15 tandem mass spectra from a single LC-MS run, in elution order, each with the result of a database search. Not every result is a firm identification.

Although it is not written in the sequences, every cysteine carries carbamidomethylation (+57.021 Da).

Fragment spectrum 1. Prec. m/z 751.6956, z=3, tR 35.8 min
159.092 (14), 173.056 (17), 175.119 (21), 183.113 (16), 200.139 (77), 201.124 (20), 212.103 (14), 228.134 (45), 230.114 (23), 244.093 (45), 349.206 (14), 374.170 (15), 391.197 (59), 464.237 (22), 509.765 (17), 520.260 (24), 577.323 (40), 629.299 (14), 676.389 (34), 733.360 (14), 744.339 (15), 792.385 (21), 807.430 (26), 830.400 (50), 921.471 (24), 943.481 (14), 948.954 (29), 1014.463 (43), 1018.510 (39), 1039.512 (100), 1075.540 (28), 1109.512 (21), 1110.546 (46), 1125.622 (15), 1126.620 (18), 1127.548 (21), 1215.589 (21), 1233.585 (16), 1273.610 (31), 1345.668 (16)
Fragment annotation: y1+ = 175.119, y7+ = 830.400, y8+ = 943.481, y12+ = 1215.589, y17++ = 948.954, b2+ = 173.056, b3+ = 244.093, Imm-W = 159.092
Plausible peptides:
1. DGAIPFWNHGGSAIPSDDQIR - good
Precursor error: +1.7 ppm
Explained intensity: 19%
Backbone bonds with an ion: 7 of 20

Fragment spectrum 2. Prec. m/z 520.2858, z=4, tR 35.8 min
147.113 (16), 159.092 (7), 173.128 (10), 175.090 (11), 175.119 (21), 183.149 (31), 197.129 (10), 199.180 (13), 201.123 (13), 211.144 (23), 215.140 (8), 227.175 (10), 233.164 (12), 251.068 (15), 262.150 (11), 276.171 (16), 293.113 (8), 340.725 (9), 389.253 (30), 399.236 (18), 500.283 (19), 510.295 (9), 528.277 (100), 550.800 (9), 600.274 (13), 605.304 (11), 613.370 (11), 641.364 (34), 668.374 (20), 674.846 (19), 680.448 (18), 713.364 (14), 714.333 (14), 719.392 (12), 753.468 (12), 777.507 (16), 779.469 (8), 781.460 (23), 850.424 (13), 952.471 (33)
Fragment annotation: y9+ = 952.471, y13++ = 719.392, b3+ = 399.236, b4+ = 528.277, b5+ = 641.364, b11-NH3++ = 668.374, a4+ = 500.283, a5+ = 613.370, int. LFK = 389.253, int. PEVAAH = 605.304
Plausible peptides:
1. RLEELPLFKPEVAAHSEL - tentative

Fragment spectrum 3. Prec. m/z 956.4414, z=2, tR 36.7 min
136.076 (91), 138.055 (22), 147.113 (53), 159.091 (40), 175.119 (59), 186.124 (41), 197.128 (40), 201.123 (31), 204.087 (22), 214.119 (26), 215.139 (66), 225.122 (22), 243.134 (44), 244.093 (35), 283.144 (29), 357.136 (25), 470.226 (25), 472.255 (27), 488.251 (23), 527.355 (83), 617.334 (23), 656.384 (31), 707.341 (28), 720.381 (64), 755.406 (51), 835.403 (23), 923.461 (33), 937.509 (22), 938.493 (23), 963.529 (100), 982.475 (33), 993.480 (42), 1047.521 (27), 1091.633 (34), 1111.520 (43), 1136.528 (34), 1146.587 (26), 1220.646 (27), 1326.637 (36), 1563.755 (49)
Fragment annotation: y1+ = 147.113, y6+ = 720.381, y7+ = 835.403, y8+ = 982.475, y9+ = 1111.520, b2+ = 243.134, y6-CH4SO+ = 656.384, y9-CH4SO+ = 1047.521, y10-CH4SO+ = 1146.587, b2-H2O+ = 225.122, a2+ = 215.139
Plausible peptides:
1. EIESENVEFDPVM[Oxidation]MVK - tentative
2. EIESENVEFDPVMM[Oxidation]VK - tentative
These differ only in where the modification sits.

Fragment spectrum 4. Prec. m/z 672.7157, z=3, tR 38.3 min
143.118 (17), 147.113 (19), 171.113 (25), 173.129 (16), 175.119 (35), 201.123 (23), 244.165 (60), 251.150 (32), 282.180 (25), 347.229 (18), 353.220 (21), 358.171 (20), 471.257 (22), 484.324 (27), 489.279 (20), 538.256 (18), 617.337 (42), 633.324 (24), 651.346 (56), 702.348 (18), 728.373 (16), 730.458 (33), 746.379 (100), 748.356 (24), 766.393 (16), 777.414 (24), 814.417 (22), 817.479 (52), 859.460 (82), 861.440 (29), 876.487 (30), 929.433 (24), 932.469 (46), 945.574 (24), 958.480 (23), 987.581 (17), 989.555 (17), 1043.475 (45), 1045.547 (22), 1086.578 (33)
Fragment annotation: y1+ = 147.113, y3+ = 347.229, y9+ = 817.479, y11+ = 987.581, b9+ = 1086.578
Plausible peptides:
1. KLHFIENFGLSGAAAIISK - good
Precursor error: +2.4 ppm
Explained intensity: 11%
Backbone bonds with an ion: 5 of 18

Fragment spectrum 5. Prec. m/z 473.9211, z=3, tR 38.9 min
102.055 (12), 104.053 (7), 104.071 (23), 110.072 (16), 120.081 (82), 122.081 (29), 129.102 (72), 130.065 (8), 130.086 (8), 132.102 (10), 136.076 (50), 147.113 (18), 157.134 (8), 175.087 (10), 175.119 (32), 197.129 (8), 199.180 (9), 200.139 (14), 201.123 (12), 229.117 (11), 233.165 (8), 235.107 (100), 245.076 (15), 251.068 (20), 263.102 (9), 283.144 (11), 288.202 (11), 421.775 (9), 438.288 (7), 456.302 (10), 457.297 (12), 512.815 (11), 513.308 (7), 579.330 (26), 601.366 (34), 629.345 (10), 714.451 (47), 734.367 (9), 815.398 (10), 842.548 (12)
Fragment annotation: y1+ = 175.119, y2+ = 288.202, y5+ = 601.366, y6+ = 714.451, y7+ = 842.548, y7++ = 421.775, y8++ = 457.297, y10++ = 579.330, b2+ = 263.102, y9-H2O++ = 512.815, y9-NH3++ = 513.308, a2+ = 235.107, int. AK = 200.139, int. DE = 245.076, Imm-E = 102.055, Imm-F = 120.081
Plausible peptides:
1. DFDEAKLEALLR - firm
Precursor error: +0.7 ppm
Explained intensity: 53%
Backbone bonds with an ion: 7 of 11

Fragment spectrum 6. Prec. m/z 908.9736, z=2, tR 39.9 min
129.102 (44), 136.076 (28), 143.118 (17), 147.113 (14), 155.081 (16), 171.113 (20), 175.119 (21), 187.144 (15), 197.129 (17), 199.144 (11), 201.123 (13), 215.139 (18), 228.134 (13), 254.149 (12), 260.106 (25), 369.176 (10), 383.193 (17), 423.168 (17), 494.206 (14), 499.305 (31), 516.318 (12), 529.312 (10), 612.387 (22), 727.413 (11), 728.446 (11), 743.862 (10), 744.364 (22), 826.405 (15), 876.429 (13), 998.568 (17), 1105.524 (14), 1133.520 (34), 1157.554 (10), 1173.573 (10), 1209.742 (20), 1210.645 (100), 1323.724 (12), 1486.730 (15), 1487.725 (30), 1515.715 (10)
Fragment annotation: y1+ = 175.119, y5+ = 499.305, y10+ = 998.568, y12+ = 1210.645, y13+ = 1323.724, b2+ = 260.106, b3+ = 423.168, b4+ = 494.206, int. VGP = 254.149, int. LPDG = 383.193, Imm-Y = 136.076
Plausible peptides:
1. MQYALPDGSILEVGPAR - good
Precursor error: +7.6 ppm
Explained intensity: 38%
Backbone bonds with an ion: 7 of 16

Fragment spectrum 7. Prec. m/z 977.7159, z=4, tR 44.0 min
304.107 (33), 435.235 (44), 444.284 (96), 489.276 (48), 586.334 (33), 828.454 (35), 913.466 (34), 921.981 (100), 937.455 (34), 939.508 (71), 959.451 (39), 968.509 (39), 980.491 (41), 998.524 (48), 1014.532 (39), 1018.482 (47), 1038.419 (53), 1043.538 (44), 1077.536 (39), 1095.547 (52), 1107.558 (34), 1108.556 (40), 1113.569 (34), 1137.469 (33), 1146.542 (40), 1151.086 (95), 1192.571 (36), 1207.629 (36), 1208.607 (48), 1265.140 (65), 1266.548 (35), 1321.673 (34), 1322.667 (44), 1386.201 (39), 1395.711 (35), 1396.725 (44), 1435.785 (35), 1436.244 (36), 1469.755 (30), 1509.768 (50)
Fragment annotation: y4+ = 444.284, y9++ = 489.276, y13+ = 1395.711, y14+ = 1509.768, y17++ = 921.981, y20++ = 1107.558, y21++ = 1151.086, y22++ = 1207.629, y23++ = 1265.140, y24++ = 1321.673, y25++ = 1386.201, b10+ = 1038.419, b11+ = 1137.469, y17-NH3++ = 913.466, int. HPIS = 435.235, y13+ isotope = 1396.725
Plausible peptides:
1. SDSGADYDQVVEIDLSELEPHVNGPYTPDLAHPISK - good
Precursor error: -2.3 ppm
Explained intensity: 46%
Backbone bonds with an ion: 12 of 35

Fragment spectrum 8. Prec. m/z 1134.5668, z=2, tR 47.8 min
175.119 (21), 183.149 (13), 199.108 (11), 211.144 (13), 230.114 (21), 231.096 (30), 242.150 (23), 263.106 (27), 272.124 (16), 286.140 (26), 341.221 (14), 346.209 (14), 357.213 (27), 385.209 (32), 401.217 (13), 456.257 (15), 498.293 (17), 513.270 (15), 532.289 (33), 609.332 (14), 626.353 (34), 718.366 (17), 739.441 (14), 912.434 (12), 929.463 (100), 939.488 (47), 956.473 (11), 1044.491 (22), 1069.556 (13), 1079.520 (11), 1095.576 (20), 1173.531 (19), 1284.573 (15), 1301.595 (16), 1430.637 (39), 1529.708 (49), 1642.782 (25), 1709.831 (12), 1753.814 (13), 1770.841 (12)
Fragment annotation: y3+ = 346.209, y4+ = 532.289, y5+ = 718.366, y7+ = 929.463, y8+ = 1044.491, y9+ = 1173.531, y10+ = 1301.595, y11+ = 1430.637, y12+ = 1529.708, y13+ = 1642.782, y14+ = 1770.841, b3+ = 286.140, b4+ = 385.209, b5+ = 498.293, b6+ = 626.353, b7+ = 739.441, y7-NH3+ = 912.434, y10-NH3+ = 1284.573, y14-NH3+ = 1753.814, b6-NH3+ = 609.332, a4+ = 357.213, int. LQ = 242.150, int. GDV = 272.124, int. VLQ = 341.221
Plausible peptides:
1. IGDVLQIVEQEDPNWWQAK - firm
Precursor error: -1.4 ppm
Explained intensity: 67%
Backbone bonds with an ion: 13 of 18

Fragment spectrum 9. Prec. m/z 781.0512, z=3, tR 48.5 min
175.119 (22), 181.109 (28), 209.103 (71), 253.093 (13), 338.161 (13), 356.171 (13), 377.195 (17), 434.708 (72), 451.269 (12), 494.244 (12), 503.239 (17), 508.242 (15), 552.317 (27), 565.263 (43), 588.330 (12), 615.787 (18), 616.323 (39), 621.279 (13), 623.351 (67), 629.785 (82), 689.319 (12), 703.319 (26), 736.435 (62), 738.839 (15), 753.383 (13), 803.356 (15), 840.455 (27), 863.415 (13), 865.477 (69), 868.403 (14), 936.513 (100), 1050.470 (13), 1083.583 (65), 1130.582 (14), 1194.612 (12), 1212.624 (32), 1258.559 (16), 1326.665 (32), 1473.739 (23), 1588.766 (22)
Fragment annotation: y1+ = 175.119, y3+ = 451.269, y4+ = 552.317, y5+ = 623.351, y6+ = 736.435, y7+ = 865.477, y8+ = 936.513, y9+ = 1083.583, y10+ = 1212.624, y11+ = 1326.665, y12+ = 1473.739, y13+ = 1588.766, y14++ = 863.415, b2+ = 209.103, b3+ = 356.171, b4+ = 503.239, b5+ = 616.323, b6+ = 753.383, b6++ = 377.195, b7+ = 868.403, b7++ = 434.708, b8++ = 508.242, b9++ = 565.263, b10+ = 1258.559, b10++ = 629.785, b11++ = 703.319, b12++ = 738.839, b13++ = 803.356, y10-H2O+ = 1194.612, b3-H2O+ = 338.161, a2+ = 181.109, a5+ = 588.330, int. HD = 253.093
Plausible peptides:
1. HAFFLHDFNEFAELATYIR - firm
Precursor error: -0.4 ppm
Explained intensity: 91%
Backbone bonds with an ion: 16 of 18

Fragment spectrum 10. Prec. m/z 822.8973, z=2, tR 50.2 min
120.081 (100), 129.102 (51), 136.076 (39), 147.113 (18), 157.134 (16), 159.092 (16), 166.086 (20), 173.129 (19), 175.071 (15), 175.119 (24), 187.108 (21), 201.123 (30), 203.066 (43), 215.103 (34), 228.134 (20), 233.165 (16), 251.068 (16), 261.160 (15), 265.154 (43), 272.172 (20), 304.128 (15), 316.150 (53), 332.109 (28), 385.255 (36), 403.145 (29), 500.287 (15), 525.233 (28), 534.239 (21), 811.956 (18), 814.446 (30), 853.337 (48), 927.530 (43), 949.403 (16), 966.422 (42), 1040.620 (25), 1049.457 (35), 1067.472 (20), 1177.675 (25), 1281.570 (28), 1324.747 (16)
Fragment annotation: y1+ = 166.086, y2+ = 265.154, b2+ = 261.160, b7+ = 853.337, b8+ = 966.422, b9+ = 1067.472, b11+ = 1281.570, b8-NH3+ = 949.403, b9-H2O+ = 1049.457, a2+ = 233.165, int. TVD = 316.150, Imm-F = 120.081
Plausible peptides:
1. IFDTM[Oxidation]NDITVDVVF - firm
Precursor error: +2.9 ppm
Explained intensity: 38%
Backbone bonds with an ion: 7 of 13

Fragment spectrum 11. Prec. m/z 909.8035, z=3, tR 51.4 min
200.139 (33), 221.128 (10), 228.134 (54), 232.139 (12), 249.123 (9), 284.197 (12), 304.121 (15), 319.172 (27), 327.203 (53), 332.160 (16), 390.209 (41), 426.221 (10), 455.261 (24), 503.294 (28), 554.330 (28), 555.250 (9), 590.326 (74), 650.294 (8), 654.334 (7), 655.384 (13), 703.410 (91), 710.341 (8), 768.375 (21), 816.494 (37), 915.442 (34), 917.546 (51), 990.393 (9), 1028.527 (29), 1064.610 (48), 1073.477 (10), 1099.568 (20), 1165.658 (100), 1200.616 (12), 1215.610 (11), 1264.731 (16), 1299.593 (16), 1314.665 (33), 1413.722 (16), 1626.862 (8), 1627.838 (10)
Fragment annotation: y4+ = 426.221, y6+ = 654.334, y7+ = 768.375, y8+ = 915.442, y9+ = 1028.527, y10+ = 1099.568, y11+ = 1200.616, y13+ = 1413.722, b3+ = 284.197, b13+ = 1215.610
Plausible peptides:
1. LGILGM[Oxidation]GIACVGGVVNTALFNVEGGHR - good
Precursor error: -4.0 ppm
Explained intensity: 16%
Backbone bonds with an ion: 10 of 26
Further peaks fit a co-eluting peptide: NLVQVTTTDSSDNSVTFTILSLASGR [z=3] - b2+ = 228.134, y2+ = 232.139, y3+ = 319.172, b3+ = 327.203, y4+ = 390.209, b4+ = 455.261, y5+ = 503.294, b5+ = 554.330, y6+ = 590.326, y7+ = 703.410, y8+ = 816.494, y9+ = 917.546, y10+ = 1064.610, y11+ = 1165.658, y12+ = 1264.731

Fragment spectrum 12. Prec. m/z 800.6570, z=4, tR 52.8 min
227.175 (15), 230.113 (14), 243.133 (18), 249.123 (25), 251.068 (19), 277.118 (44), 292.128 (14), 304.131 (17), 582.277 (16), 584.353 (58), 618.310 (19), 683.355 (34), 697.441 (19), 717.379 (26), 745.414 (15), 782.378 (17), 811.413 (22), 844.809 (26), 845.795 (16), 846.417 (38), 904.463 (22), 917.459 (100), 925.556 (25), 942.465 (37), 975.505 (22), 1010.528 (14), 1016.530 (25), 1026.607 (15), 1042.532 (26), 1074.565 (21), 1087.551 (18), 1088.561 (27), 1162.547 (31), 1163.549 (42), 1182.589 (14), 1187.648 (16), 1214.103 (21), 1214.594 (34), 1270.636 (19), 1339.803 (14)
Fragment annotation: y16++ = 942.465, y18++ = 1042.532, y21++ = 1214.103, y22++ = 1270.636, b3+ = 230.113, y2-NH3+ = 277.118, y18-CH4SO++ = 1010.528, y21++ isotope = 1214.594
Plausible peptides:
1. AASFGLILDDISLTHLTFGKEFTEAVEM[Oxidation]K - tentative
Further peaks fit a co-eluting peptide: APTGELLEMYGM[Oxidation]AVAEVDENLK [z=3] - y5+ = 618.310, y6+ = 717.379, y7+ = 846.417, y8+ = 917.459, y9+ = 1016.530, b11+ = 1162.547

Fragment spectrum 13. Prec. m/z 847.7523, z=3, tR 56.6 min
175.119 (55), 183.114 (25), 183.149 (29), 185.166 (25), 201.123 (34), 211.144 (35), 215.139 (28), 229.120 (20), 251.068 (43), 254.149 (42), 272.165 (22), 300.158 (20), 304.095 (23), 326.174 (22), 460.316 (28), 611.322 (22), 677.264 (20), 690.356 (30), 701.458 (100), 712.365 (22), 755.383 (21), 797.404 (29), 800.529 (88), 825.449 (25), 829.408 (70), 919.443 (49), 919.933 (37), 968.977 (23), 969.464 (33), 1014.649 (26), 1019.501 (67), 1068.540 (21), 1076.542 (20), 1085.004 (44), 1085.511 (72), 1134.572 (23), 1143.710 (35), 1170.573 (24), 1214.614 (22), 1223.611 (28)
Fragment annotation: y4+ = 460.316, y7+ = 701.458, y8+ = 800.529, y10+ = 1014.649, y11+ = 1143.710, b7+ = 677.264, int. AIS-H2O = 254.149, int. AIS = 272.165, int. GIE = 300.158
Plausible peptides:
1. AM[Oxidation]SDANAGDYESGIETLVGAISLIK - good
Precursor error: +1.4 ppm
Explained intensity: 27%
Backbone bonds with an ion: 6 of 24

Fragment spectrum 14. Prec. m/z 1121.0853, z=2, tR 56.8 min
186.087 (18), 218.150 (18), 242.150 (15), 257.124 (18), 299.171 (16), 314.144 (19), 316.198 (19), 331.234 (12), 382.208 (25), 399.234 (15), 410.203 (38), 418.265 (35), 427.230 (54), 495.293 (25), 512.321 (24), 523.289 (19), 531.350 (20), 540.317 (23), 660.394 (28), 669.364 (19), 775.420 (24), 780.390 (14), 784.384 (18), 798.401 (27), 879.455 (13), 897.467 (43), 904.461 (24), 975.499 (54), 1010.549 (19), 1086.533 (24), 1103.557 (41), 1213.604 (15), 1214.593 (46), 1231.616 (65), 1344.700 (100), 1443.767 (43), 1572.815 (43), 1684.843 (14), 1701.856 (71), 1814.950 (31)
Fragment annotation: y2+ = 218.150, y3+ = 331.234, y4+ = 418.265, y5+ = 531.350, y6+ = 660.394, y7+ = 775.420, y8+ = 904.461, y9+ = 975.499, y10+ = 1103.557, y11+ = 1231.616, y12+ = 1344.700, y13+ = 1443.767, y14+ = 1572.815, y15+ = 1701.856, y16+ = 1814.950, b3+ = 242.150, b4+ = 299.171, b5+ = 427.230, b6+ = 540.317, b8+ = 798.401, b9+ = 897.467, b10+ = 1010.549, y10-NH3+ = 1086.533, y11-H2O+ = 1213.604, y11-NH3+ = 1214.593, b5-NH3+ = 410.203, b6-NH3+ = 523.289, b8-H2O+ = 780.390, b9-H2O+ = 879.455, a5+ = 399.234, a6+ = 512.321, int. GQ = 186.087, int. QQ = 257.124, int. GAGQ = 314.144
Plausible peptides:
1. LGAGQIEEVIQQAEDELSLAK - firm
Precursor error: +1.1 ppm
Explained intensity: 90%
Backbone bonds with an ion: 17 of 20

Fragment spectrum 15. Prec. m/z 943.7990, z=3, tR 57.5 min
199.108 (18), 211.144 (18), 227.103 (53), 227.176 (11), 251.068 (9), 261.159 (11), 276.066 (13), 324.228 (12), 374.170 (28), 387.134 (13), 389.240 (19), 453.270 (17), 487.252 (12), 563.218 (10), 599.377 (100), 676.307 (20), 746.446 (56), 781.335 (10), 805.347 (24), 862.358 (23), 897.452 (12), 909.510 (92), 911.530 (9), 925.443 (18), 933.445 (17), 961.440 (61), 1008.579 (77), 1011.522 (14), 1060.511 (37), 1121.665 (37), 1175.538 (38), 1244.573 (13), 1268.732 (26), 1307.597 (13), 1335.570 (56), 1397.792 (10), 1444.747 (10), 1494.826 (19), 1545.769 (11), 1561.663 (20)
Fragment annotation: y3+ = 389.240, y5+ = 599.377, y6+ = 746.446, y7+ = 909.510, y8+ = 1008.579, y9+ = 1121.665, y10+ = 1268.732, y12+ = 1494.826, b5+ = 676.307, b6+ = 805.347, b8+ = 961.440, b9+ = 1060.511, b10+ = 1175.538, b11+ = 1335.570, b13+ = 1561.663, b13++ = 781.335, a8+ = 933.445, int. PE-CO = 199.108, int. PL = 211.144, int. PE = 227.103, int. LL = 227.176, int. FL = 261.159, int. DC = 276.066, int. PLL = 324.228, int. PEF = 374.170, int. CPE = 387.134, int. PLLE = 453.270, int. PEFL = 487.252
Plausible peptides:
1. YDFHLEGVVDCPEFLVYFPLLEK - firm
Precursor error: -0.7 ppm
Explained intensity: 86%
Backbone bonds with an ion: 13 of 22

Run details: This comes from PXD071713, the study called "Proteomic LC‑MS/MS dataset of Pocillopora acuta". The sample analysed here came from Pocillopora acuta. The sample: material: whole larvae (pool of 10); time: stage 4 settler. The protease used was trypsin. How were the spectra acquired? On Q Exactive HF, using HCD.